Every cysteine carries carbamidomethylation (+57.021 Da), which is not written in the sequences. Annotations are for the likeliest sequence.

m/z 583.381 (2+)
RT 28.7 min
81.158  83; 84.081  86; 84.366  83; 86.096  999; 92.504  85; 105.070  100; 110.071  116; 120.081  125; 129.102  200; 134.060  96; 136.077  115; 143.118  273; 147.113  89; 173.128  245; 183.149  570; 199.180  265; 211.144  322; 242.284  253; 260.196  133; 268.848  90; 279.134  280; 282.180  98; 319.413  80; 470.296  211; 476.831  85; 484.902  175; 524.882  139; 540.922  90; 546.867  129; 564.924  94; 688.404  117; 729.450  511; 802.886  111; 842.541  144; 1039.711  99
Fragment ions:
- 147.113: y(1) +K
- 260.196: y(2) +I
- 729.450: y(7)
- 842.541: y(8) +I
- 470.296: y(9) 2+ +P
- 129.102: y(1)-H2O
- 199.180: a(2)
- 282.180: internal-PIA
- 84.081: imm K-NH3
- 86.096: imm L/I
Proposed sequence: LIPIAVEGIIK - 99%
Modified residues: none; Chemical formula: C56H100N12O14; Calculated monoisotopic mass: 1164.7482 Da; Share of listed intensity explained: 41%; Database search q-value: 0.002; Observed mass: 1164.747 Da; Residues the ladder does not order: A5-I9

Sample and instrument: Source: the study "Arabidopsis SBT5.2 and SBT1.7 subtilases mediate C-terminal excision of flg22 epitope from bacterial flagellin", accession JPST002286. Sample details: organism: Arabidopsis thaliana; strain: Columbia; material: native 2D gel piece of submerged culture medium; genotype: wild type; medium: B5 liquid medium with 1% sucrose; extract: in-gel Lys-C/trypsin digest; in-gel activity: highest active spot. The digest was prepared with trypsin. Acquisition: HCD on Q Exactive.